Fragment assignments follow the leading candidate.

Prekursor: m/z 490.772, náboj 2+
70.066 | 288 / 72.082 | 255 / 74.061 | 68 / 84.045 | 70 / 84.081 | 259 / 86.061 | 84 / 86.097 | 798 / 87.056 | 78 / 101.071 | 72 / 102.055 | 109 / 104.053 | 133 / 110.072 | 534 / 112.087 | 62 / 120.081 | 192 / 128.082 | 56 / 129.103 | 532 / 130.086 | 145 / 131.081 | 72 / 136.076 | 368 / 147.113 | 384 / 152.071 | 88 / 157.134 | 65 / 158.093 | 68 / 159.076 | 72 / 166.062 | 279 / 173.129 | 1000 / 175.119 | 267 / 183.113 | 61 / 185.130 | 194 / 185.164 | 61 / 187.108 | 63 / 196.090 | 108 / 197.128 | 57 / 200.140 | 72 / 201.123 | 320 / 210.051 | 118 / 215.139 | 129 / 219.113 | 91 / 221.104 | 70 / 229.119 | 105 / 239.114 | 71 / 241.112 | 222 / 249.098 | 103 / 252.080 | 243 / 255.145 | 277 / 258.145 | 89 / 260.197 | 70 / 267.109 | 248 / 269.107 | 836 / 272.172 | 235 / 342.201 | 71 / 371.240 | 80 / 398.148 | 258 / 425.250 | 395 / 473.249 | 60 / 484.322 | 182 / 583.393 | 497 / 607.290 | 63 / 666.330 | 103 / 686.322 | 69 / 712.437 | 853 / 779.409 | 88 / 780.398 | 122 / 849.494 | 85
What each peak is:
y1	175.119
y2	272.172
y3	371.240
y4	484.322
y5	583.393
y6	712.437
y7	849.494
y7++	425.250
b2	269.107
b3	398.148
y1-NH3	158.093
y2-NH3	255.145
a2	241.112
VP internal	197.128
EV-CO internal	201.123
EV internal	229.119
HE-CO internal	239.114
HE-H2O internal	249.098
HE internal	267.109
EVI internal	342.201
immonium P	70.066
immonium V	72.082
immonium E-H2O	84.045
immonium L/I	86.097
immonium E	102.055
immonium M	104.053
immonium H	110.072
immonium R-NH3	112.087
Leading candidate: MHEVIVPR
Certainty: 99%
Next best: none close
Monoisotopic mass: 979.5273 Da
Cleavages seen: 7 of 7
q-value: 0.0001
From protein: Large ribosomal subunit protein bL17m (mrpl-17, Q9N3F3)
Protein positions: 101-108
Species: Caenorhabditis elegans
Measured neutral mass: 979.529 Da
Order not shown by the fragments: none

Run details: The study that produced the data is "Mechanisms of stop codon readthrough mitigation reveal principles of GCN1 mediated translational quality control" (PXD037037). Species in the dataset: Caenorhabditis elegans and Homo sapiens. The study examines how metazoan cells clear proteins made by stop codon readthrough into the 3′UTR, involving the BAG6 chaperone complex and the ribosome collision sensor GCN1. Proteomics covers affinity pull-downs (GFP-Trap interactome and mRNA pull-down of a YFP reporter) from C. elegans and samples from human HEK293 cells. Peptides were produced with trypsin as the protease. Fragmentation by HCD; spectra measured on Q Exactive HF.